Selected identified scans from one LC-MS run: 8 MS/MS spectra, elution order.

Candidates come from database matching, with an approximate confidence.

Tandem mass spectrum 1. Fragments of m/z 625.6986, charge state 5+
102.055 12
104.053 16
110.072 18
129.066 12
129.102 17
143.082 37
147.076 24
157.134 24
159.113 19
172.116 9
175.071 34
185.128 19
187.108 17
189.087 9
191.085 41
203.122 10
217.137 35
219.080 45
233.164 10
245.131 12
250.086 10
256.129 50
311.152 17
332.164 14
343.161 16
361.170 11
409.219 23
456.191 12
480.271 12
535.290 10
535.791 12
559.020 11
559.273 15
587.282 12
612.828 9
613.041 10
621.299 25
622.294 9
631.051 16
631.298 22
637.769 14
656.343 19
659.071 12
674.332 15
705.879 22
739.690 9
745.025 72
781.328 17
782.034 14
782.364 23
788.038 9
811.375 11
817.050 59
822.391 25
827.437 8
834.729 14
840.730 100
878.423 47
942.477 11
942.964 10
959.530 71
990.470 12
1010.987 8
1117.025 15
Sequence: SSVSMIASEPDHDDGSVVSHQPIKPDFSR (confident, 99%)
Mass error: -0.0 ppm | Backbone bonds with an ion: 15 of 28 | Protein: Apical cap protein 1 (BN1205_095600, B9PK14) | Protein's organism: Toxoplasma gondii
Peak labels: 409.22: y_3; 621.30: y_5; 311.15: y_5^2; 959.53: y_8; 480.27: y_8^2; 612.83: y_10^2; 656.34: y_11^2; 705.88: y_12^2; 827.44: y_15^2; 1010.99: y_18^2; 674.33: y_18^3; 1117.03: y_20^2; 745.03: y_20^3; 788.04: y_21^3; 817.05: y_22^3; 840.73: y_23^3; 878.42: y_24^3; 175.07: b_2; 361.17: b_4; 535.29: y_9-H2O^2; 256.13: b_3-H2O; 343.16: b_4-H2O; 587.28: b_6-H2O; 147.08: a_2; 622.29: precursor-NH3^5; 157.13: IA-CO internal; 159.11: SV-CO internal; 185.13: IA internal; 187.11: SV internal; 191.09: SM-CO internal; 217.14: MI-CO internal; 219.08: SM internal; 245.13: MI internal; 332.16: SMI internal; 102.06: E immonium; 104.05: M immonium; 110.07: H immonium; 535.79: y_9-H2O^2 isotope

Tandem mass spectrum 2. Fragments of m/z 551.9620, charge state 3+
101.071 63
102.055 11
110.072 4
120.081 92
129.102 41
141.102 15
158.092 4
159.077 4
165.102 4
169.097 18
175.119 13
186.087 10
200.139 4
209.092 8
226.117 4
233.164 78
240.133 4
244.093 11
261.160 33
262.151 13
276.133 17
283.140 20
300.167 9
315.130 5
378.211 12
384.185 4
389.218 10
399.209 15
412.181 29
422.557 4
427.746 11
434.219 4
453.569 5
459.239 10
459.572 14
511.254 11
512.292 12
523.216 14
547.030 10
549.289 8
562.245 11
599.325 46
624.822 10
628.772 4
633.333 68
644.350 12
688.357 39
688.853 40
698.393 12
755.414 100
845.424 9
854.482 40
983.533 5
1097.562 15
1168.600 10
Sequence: LFQPANEVGVSLHSR (confident, 99%)
Mass error: +0.4 ppm | Backbone bonds with an ion: 13 of 14 | Protein: Heat shock protein 90, putative (BN1205_014980, A0A0F7UMP6) | Protein's organism: Toxoplasma gondii
Peak labels: 175.12: y_1; 262.15: y_2; 399.21: y_3; 512.29: y_4; 599.33: y_5; 300.17: y_5^2; 698.39: y_6; 755.41: y_7; 378.21: y_7^2; 854.48: y_8; 427.75: y_8^2; 983.53: y_9; 1097.56: y_10; 549.29: y_10^2; 1168.60: y_11; 633.33: y_12^2; 422.56: y_12^3; 261.16: b_2; 389.22: b_3; 158.09: y_1-NH3; 624.82: y_12-NH3^2; 688.85: y_13-NH3^2; 688.36: b_13-NH3^2; 233.16: a_2; 141.10: PA-CO internal; 169.10: PA internal; 186.09: AN internal; 226.12: QP internal; 244.09: NE internal; 276.13: FQ internal; 283.14: PAN internal; 315.13: ANE internal; 412.18: PANE internal; 511.25: PANEV internal; 101.07: Q immonium; 102.06: E immonium; 110.07: H immonium; 120.08: F immonium

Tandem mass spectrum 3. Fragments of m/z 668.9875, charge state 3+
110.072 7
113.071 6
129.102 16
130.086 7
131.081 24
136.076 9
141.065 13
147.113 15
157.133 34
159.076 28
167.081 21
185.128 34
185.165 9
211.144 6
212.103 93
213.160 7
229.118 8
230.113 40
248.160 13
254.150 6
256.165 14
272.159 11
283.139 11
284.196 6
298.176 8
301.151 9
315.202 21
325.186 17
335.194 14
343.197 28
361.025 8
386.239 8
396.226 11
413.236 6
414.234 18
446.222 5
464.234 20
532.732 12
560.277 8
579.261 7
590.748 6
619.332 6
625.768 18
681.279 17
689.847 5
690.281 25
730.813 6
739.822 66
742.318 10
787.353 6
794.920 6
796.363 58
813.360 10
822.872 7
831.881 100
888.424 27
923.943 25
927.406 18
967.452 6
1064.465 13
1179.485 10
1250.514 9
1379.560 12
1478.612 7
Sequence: ASALAIVEADHNAYDESTK (confident, 99%)
Mass error: -1.5 ppm | Backbone bonds with an ion: 18 of 18 | Protein: Putative splicing factor 3b, subunit 3 (BN1205_024620, B9PGZ9) | Protein's organism: Toxoplasma gondii
Peak labels: 147.11: y_1; 248.16: y_2; 335.19: y_3; 464.23: y_4; 579.26: y_5; 742.32: y_6; 813.36: y_7; 927.41: y_8; 1064.47: y_9; 532.73: y_9^2; 1179.49: y_10; 1250.51: y_11; 625.77: y_11^2; 1379.56: y_12; 690.28: y_12^2; 739.82: y_13^2; 796.36: y_14^2; 831.88: y_15^2; 888.42: y_16^2; 923.94: y_17^2; 967.45: y_18^2; 159.08: b_2; 230.11: b_3; 343.20: b_4; 414.23: b_5; 129.10: y_1-H2O; 130.09: y_1-NH3; 446.22: y_4-H2O; 681.28: y_12-H2O^2; 730.81: y_13-H2O^2; 787.35: y_14-H2O^2; 822.87: y_15-H2O^2; 141.07: b_2-H2O; 212.10: b_3-H2O; 325.19: b_4-H2O; 396.23: b_5-H2O; 131.08: a_2; 315.20: a_4; 386.24: a_5; 157.13: AL-CO internal; 185.13: AL internal; 185.17: IV-CO internal; 213.16: IV internal; 229.12: VE internal; 254.15: SAL-H2O internal; 256.17: ALA internal; 272.16: SAL internal; 284.20: AIV internal; 413.24: AIVE internal; 110.07: H immonium; 136.08: Y immonium

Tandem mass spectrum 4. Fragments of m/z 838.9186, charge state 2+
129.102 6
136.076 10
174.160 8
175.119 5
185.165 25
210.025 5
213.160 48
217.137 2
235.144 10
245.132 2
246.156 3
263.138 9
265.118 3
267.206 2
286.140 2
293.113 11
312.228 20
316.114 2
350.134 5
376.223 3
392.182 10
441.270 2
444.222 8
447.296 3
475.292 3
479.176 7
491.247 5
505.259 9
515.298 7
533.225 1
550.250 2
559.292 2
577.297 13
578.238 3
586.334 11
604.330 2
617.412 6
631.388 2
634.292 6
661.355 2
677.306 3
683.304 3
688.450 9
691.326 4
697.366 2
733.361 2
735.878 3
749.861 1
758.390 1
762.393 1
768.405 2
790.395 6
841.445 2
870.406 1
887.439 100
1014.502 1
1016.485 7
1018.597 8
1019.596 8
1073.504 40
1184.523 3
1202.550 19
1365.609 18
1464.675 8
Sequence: VIVYEGEPGVEC[Carbamidomethyl]VAR (confident, 99%)
Mass error: -0.8 ppm | Backbone bonds with an ion: 12 of 14 | Protein: ABC transporter, putative (BN1205_037500, B9Q0D3) | Protein's organism: Toxoplasma gondii
Peak labels: 175.12: y_1; 246.16: y_2; 505.26: y_4; 634.29: y_5; 733.36: y_6; 444.22: y_8^2; 1016.49: y_9; 1073.50: y_10; 1202.55: y_11; 1365.61: y_12; 683.30: y_12^2; 1464.68: y_13; 213.16: b_2; 312.23: b_3; 475.29: b_4; 604.33: b_5; 661.36: b_6; 790.40: b_7; 887.44: b_8; 870.41: y_8-NH3; 1184.52: y_11-H2O; 586.33: b_5-H2O; 185.17: a_2; 447.30: a_4; 235.14: VY-CO internal; 263.14: VY internal; 265.12: YE-CO internal; 286.14: GVE internal; 293.11: YE internal; 316.11: EGE internal; 350.13: YEG internal; 376.22: IVY internal; 392.18: VYE internal; 479.18: YEGE internal; 136.08: Y immonium

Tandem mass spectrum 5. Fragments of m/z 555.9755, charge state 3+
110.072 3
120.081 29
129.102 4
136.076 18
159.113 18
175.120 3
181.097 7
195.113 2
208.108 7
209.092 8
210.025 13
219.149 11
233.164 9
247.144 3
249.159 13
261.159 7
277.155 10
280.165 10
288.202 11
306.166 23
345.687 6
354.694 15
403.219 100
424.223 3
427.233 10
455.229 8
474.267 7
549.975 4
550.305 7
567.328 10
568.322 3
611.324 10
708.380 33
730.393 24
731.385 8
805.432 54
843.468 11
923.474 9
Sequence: QPVFIYIPPHGELR (probable, 90%)
Mass error: +0.5 ppm | Backbone bonds with an ion: 6 of 13
Peak labels: 175.12: y_1; 288.20: y_2; 474.27: y_4; 611.32: y_5; 306.17: y_5^2; 708.38: y_6; 354.69: y_6^2; 805.43: y_7; 403.22: y_7^2; 345.69: y_6-H2O^2; 208.11: b_2-H2O; 209.09: b_2-NH3; 455.23: b_4-NH3; 567.33: b_5-H2O; 730.39: b_6-H2O; 731.39: b_6-NH3; 843.47: b_7-H2O; 549.98: precursor-H2O^3; 550.31: precursor-NH3^3; 195.11: PP internal; 219.15: VF-CO internal; 233.16: FI-CO internal; 247.14: VF internal; 249.16: IY-CO internal; 261.16: FI internal; 277.16: IY internal; 424.22: FIY internal; 110.07: H immonium; 120.08: F immonium; 136.08: Y immonium

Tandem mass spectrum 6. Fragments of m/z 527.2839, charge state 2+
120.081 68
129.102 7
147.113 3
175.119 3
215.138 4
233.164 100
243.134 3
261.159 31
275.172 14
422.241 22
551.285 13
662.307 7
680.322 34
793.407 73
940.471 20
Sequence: LFIEEFGAK (confident, 99%)
Mass error: -0.9 ppm | Backbone bonds with an ion: 7 of 8 | Protein: phosphoglucomutase (alpha-D-glucose-1,6-bisphosphate-dependent) (BN1205_033350, A0A0F7USE7) | Protein's organism: Toxoplasma gondii
Peak labels: 147.11: y_1; 275.17: y_3; 422.24: y_4; 551.29: y_5; 680.32: y_6; 793.41: y_7; 940.47: y_8; 261.16: b_2; 129.10: y_1-H2O; 662.31: y_6-H2O; 233.16: a_2; 215.14: IE-CO internal; 243.13: IE internal; 120.08: F immonium

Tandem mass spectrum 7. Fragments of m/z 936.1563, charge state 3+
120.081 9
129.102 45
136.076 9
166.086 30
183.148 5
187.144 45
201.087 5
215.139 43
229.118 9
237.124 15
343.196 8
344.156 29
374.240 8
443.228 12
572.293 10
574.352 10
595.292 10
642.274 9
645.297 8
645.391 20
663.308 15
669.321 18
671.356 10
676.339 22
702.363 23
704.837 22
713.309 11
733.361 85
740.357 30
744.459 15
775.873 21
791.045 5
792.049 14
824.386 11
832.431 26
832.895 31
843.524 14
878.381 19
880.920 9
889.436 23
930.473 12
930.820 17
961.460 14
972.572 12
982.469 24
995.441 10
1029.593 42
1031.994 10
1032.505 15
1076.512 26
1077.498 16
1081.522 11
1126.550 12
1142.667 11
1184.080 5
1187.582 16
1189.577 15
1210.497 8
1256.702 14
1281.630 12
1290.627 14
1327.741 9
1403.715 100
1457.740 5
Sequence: KVDVLTEQGDHDAAANLGEVVASLQVK (confident, 99%)
Mass error: -1.3 ppm | Backbone bonds with an ion: 14 of 26 | Protein: Putative U1 snRNP-associated protein Usp106 (BN1205_071760, B9PLM3) | Protein's organism: Toxoplasma gondii
Peak labels: 374.24: y_3; 574.35: y_5; 645.39: y_6; 744.46: y_7; 843.52: y_8; 972.57: y_9; 1029.59: y_10; 1142.67: y_11; 1256.70: y_12; 1327.74: y_13; 1126.55: y_22^2; 343.20: b_3; 669.32: b_12^2; 704.84: b_13^2; 740.36: b_14^2; 775.87: b_15^2; 832.90: b_16^2; 889.44: b_17^2; 982.47: b_19^2; 1031.99: b_20^2; 1081.52: b_21^2; 129.10: y_1-H2O; 1281.63: y_25-NH3^2; 824.39: b_16-NH3^2; 880.92: b_17-NH3^2; 930.47: precursor-NH3^3

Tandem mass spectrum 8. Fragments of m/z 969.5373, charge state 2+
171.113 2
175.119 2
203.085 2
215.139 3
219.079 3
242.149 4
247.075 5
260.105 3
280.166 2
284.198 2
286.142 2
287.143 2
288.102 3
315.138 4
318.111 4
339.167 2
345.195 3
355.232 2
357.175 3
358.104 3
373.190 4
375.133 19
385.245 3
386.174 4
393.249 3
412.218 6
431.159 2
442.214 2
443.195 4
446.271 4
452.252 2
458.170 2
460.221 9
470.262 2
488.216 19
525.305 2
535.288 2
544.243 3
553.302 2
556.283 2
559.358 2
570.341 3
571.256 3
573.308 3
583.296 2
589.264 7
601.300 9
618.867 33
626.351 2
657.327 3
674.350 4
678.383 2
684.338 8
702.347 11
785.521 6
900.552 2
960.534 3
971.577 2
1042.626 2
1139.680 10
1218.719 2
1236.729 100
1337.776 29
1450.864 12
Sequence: DMAGLLTPPAADLLISALR (confident, 99%)
Mass error: -2.9 ppm | Backbone bonds with an ion: 14 of 18 | Protein: pyruvate carboxylase (BN1205_032410, V4YQK1) | Protein's organism: Toxoplasma gondii
Peak labels: 175.12: y_1; 446.27: y_4; 559.36: y_5; 785.52: y_7; 900.55: y_8; 971.58: y_9; 1042.63: y_10; 1139.68: y_11; 570.34: y_11^2; 1236.73: y_12; 618.87: y_12^2; 1337.78: y_13; 1450.86: y_14; 247.08: b_2; 318.11: b_3; 375.13: b_4; 488.22: b_5; 601.30: b_6; 702.35: b_7; 1218.72: y_12-H2O; 583.30: b_6-H2O; 684.34: b_7-H2O; 219.08: a_2; 460.22: a_5; 573.31: a_6; 674.35: a_7; 960.53: precursor-H2O^2; 171.11: GL internal; 203.09: MA internal; 215.14: LT internal; 242.15: AGL internal; 260.11: MAG internal; 284.20: GLL internal; 355.23: AGLL internal; 373.19: MAGL internal; 385.25: GLLT internal

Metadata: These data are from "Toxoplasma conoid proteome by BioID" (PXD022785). Taxon: Toxoplasma gondii RH. The study sought to identify conoid-associated proteins in Toxoplasma gondii tachyzoites by proximity biotinylation (BioID). Three apical bait proteins (SAS6L, RNG2, MORN3) were fused to the biotin ligase BirA*, and streptavidin-enriched proteins were compared with those from the untagged parental line by label-free spectral counting. Experimental condition: strain: RH Δku80 TATi; material: tachyzoites; treatment: biotin; dose: 150 µM; time: 24 h; medium: ED1 medium in human foreskin fibroblasts; extract: streptavidin pulldown. Digestion was done with trypsin. Acquisition instrument: Q Exactive.